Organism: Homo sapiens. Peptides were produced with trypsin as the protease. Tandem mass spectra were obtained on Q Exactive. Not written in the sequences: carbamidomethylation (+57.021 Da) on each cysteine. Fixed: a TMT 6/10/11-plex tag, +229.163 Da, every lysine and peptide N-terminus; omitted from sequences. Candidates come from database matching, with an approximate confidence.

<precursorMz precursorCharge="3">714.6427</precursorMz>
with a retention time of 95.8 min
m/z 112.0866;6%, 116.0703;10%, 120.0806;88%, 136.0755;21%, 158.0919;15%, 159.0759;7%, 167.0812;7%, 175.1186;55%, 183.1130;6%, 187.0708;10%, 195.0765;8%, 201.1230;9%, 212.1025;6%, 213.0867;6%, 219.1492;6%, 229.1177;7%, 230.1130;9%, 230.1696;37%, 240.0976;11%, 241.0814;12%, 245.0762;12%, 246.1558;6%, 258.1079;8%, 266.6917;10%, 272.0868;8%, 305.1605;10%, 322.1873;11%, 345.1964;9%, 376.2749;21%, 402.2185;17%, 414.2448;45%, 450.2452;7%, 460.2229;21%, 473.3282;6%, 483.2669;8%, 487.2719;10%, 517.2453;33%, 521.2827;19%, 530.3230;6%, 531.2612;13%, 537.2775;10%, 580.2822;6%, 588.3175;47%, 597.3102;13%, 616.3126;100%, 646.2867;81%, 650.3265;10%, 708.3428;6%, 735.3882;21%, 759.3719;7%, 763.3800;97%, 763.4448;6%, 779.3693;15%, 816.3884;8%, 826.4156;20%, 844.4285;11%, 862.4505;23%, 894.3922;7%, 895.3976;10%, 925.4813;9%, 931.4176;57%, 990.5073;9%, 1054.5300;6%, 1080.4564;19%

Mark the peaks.
- 175.1186: y_1
- 322.1873: y_2
- 450.2452: y_3
- 521.2827: y_4
- 650.3265: y_5
- 779.3693: y_6
- 894.3922: y_7
- 1080.4564: y_9
- 402.2185: b_2
- 531.2612: b_3
- 646.2867: b_4
- 759.3719: b_5
- 816.3884: b_6
- 931.4176: b_7
- 158.0919: y_1-NH3
- 305.1605: y_2-NH3
- 112.0866: imm. R-NH3
- 120.0806: imm. F
- 230.1696: whole tag

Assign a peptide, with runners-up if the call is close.
GDEDLGDMGEDEEAQFR (confidence 99%)

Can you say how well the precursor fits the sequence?
The theoretical value, m/z 714.6425, yields a relative error of +0.2 ppm.

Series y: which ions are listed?
y1, y2, y3, y4, y5, y6, y7 and y9.

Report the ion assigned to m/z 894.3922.
m/z: 894.3922 | Ion: y_7 | Description: the last 7 residues (DEEAQFR), charge 1+

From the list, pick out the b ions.
b2, b3, b4, b5, b6 and b7.